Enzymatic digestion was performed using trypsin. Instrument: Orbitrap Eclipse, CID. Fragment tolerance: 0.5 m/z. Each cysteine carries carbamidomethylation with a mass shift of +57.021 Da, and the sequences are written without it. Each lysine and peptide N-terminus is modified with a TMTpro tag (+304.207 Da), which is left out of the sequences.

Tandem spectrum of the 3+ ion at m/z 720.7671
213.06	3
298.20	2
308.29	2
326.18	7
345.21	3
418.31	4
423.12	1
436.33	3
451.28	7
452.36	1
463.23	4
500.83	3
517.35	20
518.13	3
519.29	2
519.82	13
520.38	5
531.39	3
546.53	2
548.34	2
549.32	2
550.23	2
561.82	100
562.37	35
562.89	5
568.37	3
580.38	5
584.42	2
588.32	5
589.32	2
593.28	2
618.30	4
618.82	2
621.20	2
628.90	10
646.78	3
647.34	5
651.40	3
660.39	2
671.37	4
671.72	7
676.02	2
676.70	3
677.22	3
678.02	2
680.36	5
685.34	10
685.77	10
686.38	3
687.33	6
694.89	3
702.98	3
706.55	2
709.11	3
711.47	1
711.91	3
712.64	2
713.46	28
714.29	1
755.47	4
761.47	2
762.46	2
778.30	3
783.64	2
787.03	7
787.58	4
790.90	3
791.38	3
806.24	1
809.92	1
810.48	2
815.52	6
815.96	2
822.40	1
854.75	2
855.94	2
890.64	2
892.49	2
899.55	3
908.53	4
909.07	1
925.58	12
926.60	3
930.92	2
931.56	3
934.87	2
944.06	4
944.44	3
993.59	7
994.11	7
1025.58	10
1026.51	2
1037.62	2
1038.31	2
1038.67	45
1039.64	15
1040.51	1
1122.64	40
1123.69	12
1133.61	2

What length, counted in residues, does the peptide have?
17 amino acid residues.

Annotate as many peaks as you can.
345.21 -> y(3) | 418.31 -> b(1) | 517.35 -> b(2) | 519.82 -> b(7)++ | 531.39 -> y(4) | 561.82 -> y(10)++ | 568.37 -> b(8)++ | 588.32 -> y(5) | 589.32 -> y(5) 13C | 687.33 -> y(6) | 713.46 -> b(4) | 714.29 -> b(4) 13C | 787.03 -> b(12)++ | 925.58 -> b(6) | 926.60 -> b(6) 13C | 944.06 -> b(15)++ | 993.59 -> b(16)++ | 1025.58 -> y(9) | 1026.51 -> y(9) 13C | 1038.67 -> b(7) | 1039.64 -> b(7) 13C | 1122.64 -> y(10) | 1123.69 -> y(10) 13C

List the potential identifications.
#1 LVPVPDLPPLQVGWAVR | confident, 99%